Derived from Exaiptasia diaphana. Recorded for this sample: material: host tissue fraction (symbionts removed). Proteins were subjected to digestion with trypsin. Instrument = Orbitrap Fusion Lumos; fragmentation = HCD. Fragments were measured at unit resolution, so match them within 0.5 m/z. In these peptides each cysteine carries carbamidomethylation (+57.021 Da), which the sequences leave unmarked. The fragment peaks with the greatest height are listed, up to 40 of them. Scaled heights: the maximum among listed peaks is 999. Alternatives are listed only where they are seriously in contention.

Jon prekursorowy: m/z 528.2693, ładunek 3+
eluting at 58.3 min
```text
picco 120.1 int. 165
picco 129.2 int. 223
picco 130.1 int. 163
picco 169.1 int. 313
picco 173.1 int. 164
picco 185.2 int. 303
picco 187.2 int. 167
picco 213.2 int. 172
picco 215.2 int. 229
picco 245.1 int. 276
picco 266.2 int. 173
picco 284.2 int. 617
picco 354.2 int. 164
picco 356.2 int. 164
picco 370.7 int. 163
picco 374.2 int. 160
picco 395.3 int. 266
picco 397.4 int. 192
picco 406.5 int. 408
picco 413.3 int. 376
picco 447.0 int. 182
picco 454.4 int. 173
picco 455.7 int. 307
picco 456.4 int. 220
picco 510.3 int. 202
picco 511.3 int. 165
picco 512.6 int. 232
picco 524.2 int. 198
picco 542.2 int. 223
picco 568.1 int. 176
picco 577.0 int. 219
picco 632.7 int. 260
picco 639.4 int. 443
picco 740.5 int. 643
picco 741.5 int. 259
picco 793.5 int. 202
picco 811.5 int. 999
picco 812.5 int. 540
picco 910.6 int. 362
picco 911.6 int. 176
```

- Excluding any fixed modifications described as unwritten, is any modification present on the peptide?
  Nope.

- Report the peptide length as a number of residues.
  It has 14 residues.

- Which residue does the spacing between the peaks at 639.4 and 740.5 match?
  The gap amounts to 101.1; the matching residue is threonine (T) at residue mass 101.0.

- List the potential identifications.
  * EGDEELVATLLEHK	0.99

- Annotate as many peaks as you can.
  y1-H2O: 129.2
b2-H2O: 169.1
b2: 187.2
y2-H2O: 266.2
y2: 284.2
y3-H2O: 395.3
y7-H2O^2: 397.4
y7^2: 406.5
y3: 413.3
y8-H2O^2: 447.0
y8^2: 455.7
y9^2: 512.6
b5-H2O: 542.2
y10-H2O^2: 568.1
y10^2 or b11-H2O^2: 577.0
y5: 639.4
y6: 740.5
y6 13C: 741.5
y7: 811.5
y7 13C: 812.5
y8: 910.6
y8 13C: 911.6

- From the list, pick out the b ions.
  b2.

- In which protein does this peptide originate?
  Ankyrin (A0A913WWW2), residues 510 to 523; the same sequence is also encoded elsewhere (other genes: 1).